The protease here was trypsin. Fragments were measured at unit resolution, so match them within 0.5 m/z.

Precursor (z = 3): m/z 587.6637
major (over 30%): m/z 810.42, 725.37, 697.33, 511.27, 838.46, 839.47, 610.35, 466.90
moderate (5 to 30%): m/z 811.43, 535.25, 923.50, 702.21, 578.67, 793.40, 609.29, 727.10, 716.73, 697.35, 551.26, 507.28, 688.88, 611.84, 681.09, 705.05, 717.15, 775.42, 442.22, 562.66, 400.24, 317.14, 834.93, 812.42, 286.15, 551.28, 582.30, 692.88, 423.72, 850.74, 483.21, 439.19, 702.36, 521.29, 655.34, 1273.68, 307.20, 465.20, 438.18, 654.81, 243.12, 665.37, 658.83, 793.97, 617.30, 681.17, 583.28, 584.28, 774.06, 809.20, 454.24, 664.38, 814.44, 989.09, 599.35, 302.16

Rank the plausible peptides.
DLKPENLLLDVGGHIK
Confidence: 99%
Also possible: none

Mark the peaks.
243.12 is y2-NH3; 454.24 is y4 or b4; 511.27 is y5; 610.35 is y6; 654.81 is y12^2 or b12^2; 697.33 is b6; 725.37 is y7; 793.40 is b7-NH3; 810.42 is b7; 811.43 is b7 iso1; 838.46 is y8; 923.50 is b8

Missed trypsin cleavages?
Missed cleavages: none.

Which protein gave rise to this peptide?
cAMP-dependent protein kinase catalytic subunit (EPK2, Q9SXP9), residues 145 to 160.